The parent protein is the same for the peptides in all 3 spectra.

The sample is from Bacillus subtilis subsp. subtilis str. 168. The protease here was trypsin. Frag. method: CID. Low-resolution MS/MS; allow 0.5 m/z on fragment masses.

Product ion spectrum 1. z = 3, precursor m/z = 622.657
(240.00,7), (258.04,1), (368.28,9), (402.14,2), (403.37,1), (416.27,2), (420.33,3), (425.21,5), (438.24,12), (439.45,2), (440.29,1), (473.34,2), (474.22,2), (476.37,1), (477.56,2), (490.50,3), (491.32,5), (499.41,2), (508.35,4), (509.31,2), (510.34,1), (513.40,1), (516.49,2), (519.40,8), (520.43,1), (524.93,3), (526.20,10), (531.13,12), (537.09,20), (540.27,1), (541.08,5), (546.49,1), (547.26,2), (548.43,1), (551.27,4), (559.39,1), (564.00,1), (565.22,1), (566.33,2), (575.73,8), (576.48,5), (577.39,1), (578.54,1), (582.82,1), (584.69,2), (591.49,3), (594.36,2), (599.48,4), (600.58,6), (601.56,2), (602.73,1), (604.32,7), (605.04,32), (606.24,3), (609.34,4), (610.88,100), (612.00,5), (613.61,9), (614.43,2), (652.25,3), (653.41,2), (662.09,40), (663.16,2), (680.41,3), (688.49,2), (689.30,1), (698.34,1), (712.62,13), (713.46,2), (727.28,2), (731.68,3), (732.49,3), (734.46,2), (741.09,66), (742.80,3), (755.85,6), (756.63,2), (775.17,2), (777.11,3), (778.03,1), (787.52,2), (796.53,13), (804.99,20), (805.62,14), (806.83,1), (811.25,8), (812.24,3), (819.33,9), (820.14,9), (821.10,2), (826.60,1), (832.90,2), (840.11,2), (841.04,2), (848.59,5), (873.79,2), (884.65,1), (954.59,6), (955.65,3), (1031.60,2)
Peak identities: y4 438.24 | y5 551.27 | y10^2 519.40 | y12^2 610.88 | y13^2 662.09 | y14^2 712.62 | y15^2 741.09 | y16^2 804.99 | y16^3 537.09 | y6-H2O 604.32 | y16-H2O^3 531.13 | b5-H2O 526.20 | y7^2 or b3-H2O 368.28
Proposed peptides:
* EQQGTTAIGMNIAIPHGK: very strong

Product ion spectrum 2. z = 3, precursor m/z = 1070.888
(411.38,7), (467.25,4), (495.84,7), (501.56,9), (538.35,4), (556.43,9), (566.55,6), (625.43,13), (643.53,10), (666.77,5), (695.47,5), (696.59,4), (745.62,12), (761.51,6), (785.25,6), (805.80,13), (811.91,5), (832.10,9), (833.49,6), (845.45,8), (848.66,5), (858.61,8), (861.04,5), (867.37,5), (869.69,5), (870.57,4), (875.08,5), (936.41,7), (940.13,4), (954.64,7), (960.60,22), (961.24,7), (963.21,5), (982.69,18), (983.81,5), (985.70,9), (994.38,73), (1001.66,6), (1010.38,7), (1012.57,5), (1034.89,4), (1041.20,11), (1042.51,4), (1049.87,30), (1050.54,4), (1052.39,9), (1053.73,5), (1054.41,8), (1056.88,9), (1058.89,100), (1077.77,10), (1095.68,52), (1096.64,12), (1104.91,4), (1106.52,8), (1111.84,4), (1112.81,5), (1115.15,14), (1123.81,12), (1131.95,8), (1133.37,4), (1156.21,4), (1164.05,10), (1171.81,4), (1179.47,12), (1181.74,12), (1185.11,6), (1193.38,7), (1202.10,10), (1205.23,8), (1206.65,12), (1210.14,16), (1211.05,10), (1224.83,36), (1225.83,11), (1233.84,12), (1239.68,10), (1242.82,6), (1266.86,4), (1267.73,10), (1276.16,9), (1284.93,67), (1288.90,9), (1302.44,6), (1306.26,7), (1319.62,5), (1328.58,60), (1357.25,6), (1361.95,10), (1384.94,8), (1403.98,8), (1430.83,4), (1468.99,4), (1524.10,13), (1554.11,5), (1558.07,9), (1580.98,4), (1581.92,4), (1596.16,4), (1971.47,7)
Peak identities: y4 501.56 | y6 745.62 | y7 858.61 | y11 1288.90 | y12^2 695.47 | y15^2 832.10 | y18^2 994.38 | y19^2 1058.89 | y20^2 1115.15 | y21^2 1171.81 | y23^2 1284.93 | y24^2 1328.58 | y25^2 1384.94 | b5 556.43 | b6 643.53 | b8 869.69 | b9 982.69 | b10 1095.68 | b11 1224.83 | b23^2 1233.84 | b27^2 1468.99 | y19-H2O^2 1049.87 | b5-H2O 538.35 | b6-H2O 625.43 | b10-H2O 1077.77 | b11-H2O 1206.65 | b28-H2O^2 1524.10 | y20-H2O^2 or y20-NH3^2 1106.52 | b9 iso1 983.81 | b10 iso1 1096.64 | b11 iso1 1225.83
Proposed peptides:
* LTDIISPELIEPNLSGETSDDIIDELIQK: very strong

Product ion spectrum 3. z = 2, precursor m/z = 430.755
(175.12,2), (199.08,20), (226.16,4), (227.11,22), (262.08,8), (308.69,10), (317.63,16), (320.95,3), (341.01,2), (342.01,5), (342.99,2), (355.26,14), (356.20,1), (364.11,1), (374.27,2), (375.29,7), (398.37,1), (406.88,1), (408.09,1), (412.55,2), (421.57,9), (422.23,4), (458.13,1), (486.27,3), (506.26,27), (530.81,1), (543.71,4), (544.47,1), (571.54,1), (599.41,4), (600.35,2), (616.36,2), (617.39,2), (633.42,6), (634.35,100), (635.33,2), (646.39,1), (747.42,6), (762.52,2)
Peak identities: y1 175.12 | y2 262.08 | y3 375.29 | y4 506.26 | y5 634.35 | y5^2 317.63 | y6 747.42 | y6^2 374.27 | b2 227.11 | b3 355.26 | b4 486.27 | b5 599.41 | y5-NH3 617.39 | y5-H2O^2 308.69 | a2 199.08 | p-H2O^2 421.57 | b3 iso1 356.20 | b5 iso1 600.35 | y5 iso1 635.33
Proposed peptides:
* ILQMLSR: very strong

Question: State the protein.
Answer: PTS system mannose-specific EIIBCA component (manP, O31645).

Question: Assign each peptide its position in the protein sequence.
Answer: LTDIISPELIEPNLSGETSDDIIDELIQK (502-530), EQQGTTAIGMNIAIPHGK (551-568), ILQMLSR (616-622).

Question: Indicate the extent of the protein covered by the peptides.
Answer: 54 of the 650 residues, or 8%.